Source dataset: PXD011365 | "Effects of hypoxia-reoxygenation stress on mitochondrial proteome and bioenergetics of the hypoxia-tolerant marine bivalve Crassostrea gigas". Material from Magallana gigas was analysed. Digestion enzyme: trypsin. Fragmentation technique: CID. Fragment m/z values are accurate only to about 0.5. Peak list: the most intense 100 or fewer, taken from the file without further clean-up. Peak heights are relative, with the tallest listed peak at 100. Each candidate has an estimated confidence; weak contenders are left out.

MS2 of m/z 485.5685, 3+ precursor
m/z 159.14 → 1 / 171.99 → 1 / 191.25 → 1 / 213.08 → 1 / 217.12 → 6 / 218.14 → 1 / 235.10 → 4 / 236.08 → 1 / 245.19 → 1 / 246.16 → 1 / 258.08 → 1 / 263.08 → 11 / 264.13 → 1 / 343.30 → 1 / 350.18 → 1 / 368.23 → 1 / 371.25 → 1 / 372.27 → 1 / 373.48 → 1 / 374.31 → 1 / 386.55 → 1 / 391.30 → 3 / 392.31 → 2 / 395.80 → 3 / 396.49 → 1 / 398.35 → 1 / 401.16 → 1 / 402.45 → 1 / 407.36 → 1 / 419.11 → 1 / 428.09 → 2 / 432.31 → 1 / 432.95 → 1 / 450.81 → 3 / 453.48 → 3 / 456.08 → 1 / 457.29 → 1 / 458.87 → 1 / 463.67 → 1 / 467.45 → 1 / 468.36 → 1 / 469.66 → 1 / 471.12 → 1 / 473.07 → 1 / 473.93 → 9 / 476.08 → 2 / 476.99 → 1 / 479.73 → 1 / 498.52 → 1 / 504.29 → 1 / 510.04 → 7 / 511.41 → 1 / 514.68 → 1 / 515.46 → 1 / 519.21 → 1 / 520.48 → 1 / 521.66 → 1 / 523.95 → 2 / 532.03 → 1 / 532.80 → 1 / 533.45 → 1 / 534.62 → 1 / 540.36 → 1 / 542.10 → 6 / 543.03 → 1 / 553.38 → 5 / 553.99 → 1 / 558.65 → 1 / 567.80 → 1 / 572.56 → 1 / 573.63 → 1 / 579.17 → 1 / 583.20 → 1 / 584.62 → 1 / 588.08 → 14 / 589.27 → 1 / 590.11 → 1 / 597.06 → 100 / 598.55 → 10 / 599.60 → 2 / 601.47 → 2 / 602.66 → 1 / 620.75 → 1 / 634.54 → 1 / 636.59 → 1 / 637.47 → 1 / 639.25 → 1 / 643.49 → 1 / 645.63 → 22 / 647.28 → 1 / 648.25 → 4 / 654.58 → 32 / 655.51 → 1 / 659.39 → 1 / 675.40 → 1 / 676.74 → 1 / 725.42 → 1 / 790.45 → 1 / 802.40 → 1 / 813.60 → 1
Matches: {"FDSSLDRNEPFK": "99%"}
Modifications: none | Calculated mass: 1453.6838 Da | Intensity explained: 62% | Bond coverage: 7 of 11 | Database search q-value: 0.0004 | Protein match: peptidylprolyl isomerase (CGI_10022305, K1R1I0) | Precursor neutral mass: 1453.684 Da
Interpreted peaks: 235.10 (a2), 263.08 (b2), 391.30 (y3), 395.80 (y6^2+), 453.48 (y7^2+), 510.04 (y8^2+), 523.95 (b9-H2O^2+), 553.38 (y9^2+), 588.08 (y10-H2O^2+), 597.06 (y10^2+), 654.58 (y11^2+)